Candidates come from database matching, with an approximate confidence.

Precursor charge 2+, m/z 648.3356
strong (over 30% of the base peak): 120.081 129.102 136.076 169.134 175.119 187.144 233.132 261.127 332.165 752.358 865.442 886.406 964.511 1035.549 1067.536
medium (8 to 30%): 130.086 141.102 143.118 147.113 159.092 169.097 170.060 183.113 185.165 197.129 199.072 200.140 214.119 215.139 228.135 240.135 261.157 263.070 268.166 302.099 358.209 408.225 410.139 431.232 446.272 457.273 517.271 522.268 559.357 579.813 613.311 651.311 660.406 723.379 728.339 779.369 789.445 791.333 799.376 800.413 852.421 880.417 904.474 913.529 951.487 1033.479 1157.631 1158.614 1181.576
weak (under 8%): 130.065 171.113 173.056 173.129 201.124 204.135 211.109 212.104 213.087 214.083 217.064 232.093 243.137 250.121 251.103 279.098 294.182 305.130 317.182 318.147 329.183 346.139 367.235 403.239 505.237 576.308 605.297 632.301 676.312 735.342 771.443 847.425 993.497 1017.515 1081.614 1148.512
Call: M(ox)IAVLTENFGGK, 0.99
Theoretical neutral mass: 1294.6591 Da
Error: -1.9 ppm
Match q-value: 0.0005
Measured neutral mass: 1294.657 Da
Marked peaks: imm. F = 120.08; y1-H2O = 129.10; y1-NH3 = 130.09; y1 = 147.11; b2-CH4SO = 197.13; y2 = 204.14; a2 = 233.13; b2 = 261.13; y3 = 261.16; b3-CH4SO = 268.17; b3 = 332.17; b4-CH4SO = 367.24; a4 = 403.24; y4 = 408.23; b4 = 431.23; y5-NH3 = 505.24; y5 = 522.27; y6 = 651.31; y7 = 752.36; y8-H2O = 847.43; y8 = 865.44; y9 = 964.51; b9-H2O = 1017.52; y10 = 1035.55

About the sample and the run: Experimental condition: organism: Meandrina meandrites; material: coral nubbin (tissue with skeleton). Proteolytic enzyme: trypsin. MS used: Orbitrap Fusion Lumos.